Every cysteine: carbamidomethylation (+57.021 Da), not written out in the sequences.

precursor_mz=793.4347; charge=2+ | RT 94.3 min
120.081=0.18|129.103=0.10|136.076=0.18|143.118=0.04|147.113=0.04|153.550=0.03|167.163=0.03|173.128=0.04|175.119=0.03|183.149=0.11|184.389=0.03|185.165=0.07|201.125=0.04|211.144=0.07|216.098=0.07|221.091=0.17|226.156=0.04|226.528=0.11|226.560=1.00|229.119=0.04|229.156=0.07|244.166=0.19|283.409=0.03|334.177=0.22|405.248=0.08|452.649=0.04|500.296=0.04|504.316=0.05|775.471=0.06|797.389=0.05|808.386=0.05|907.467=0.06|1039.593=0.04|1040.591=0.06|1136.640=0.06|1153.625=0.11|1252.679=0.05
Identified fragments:
120.081	Imm-F
129.103	y1-H2O
136.076	Imm-Y
147.113	y1
221.091	b2
226.156	y2-H2O
244.166	y2
334.177	b3
504.316	y4
775.471	y7
1039.593	y9
1153.625	y10
1252.679	y11
Candidate: YGLVNTYTGLFLPK (high, 99%)
Modifications: none
Formula: C77H116N16O20
Calculated mass: 1584.8552 Da
Precursor mass error: -0.2 ppm
Matched intensity: 39%
Backbone bonds with an ion: 8 of 13
From protein: Carbohydrate ABC transporter permease (CBS1_05485, A0ABX5QSZ6)
Neutral mass: 1584.855 Da

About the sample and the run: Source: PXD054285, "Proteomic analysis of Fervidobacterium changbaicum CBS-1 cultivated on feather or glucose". The sample originates from Fervidobacterium changbaicum. Sample conditions: strain: CBS-1; genome: CP026721. Enzyme: trypsin. Mass spectrometer: Orbitrap Exploris 480.